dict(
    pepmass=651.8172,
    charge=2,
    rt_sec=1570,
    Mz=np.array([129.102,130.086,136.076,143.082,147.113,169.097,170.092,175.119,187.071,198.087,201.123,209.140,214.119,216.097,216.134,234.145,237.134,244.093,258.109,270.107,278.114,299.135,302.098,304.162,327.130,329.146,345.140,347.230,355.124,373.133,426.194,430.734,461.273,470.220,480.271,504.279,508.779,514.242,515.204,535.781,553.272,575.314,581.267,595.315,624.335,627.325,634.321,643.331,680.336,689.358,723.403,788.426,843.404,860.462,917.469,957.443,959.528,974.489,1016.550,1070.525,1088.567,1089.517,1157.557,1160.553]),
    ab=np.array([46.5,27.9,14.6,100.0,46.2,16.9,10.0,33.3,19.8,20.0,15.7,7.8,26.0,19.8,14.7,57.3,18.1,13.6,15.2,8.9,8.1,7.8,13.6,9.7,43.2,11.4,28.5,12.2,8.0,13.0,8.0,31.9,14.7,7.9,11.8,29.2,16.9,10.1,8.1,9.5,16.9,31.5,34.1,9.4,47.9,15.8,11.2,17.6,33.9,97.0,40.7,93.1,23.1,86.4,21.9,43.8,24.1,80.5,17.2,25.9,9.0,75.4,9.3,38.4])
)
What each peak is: b2 = 143.082; y1 = 175.119; b3 = 214.119; internal AN(+0.98)G = 244.093; internal AAN(+0.98) = 258.109; internal N(+0.98)GE = 302.098; y2 = 304.162; b4 = 329.146; internal AN(+0.98)GE = 373.133; y4 = 504.279; y5 = 575.314; y6 = 689.358; y7 = 788.426; y8 = 917.469; y9 = 974.489; y10 = 1089.517; y11 = 1160.553
Putative peptide: AAAN(+0.98)GEVNASIER - confident, 99%
Monoisotopic mass: 1301.6212 Da; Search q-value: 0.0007

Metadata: Conditions of this sample: organism: Metallosphaera javensis; material: whole cells; treatment: none (host monoculture). The enzyme used for digestion was trypsin. MS/MS on Orbitrap Exploris 480, fragmentation by HCD.